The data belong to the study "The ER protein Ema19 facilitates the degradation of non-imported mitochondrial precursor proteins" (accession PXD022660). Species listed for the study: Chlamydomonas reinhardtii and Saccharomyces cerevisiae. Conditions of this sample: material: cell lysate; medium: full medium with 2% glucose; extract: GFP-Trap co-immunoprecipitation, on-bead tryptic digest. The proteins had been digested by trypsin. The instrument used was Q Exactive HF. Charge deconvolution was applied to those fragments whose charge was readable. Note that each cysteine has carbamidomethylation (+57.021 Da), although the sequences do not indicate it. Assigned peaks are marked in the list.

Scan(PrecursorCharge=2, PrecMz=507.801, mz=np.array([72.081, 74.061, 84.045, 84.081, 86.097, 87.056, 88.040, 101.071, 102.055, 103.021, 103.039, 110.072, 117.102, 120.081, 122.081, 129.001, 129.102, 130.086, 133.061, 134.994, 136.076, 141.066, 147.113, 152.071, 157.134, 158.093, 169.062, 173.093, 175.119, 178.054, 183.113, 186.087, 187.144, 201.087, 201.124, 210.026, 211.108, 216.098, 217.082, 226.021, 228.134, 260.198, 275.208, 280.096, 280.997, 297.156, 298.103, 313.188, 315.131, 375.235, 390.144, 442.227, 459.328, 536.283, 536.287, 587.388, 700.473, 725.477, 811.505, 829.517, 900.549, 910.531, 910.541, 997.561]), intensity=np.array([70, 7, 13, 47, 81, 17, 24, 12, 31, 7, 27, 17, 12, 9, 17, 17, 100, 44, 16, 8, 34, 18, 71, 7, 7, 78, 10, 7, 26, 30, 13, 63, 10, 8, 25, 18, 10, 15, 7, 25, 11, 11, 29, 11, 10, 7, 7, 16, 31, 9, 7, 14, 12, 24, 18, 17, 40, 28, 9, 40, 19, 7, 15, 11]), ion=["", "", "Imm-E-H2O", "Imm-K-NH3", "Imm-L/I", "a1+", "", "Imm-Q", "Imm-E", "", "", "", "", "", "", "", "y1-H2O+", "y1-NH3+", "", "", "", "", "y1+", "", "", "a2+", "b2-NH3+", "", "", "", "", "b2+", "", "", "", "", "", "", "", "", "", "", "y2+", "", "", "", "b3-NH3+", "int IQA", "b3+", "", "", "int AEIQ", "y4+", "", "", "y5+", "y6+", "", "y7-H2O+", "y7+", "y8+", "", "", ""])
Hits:
* NAEIQAIKK - 99%
Explained intensity: 55% | Bonds covered: 7 of 8 | Protein: DNA topoisomerase 2 (TOP2, P06786) | Order taken from the database: A6-I7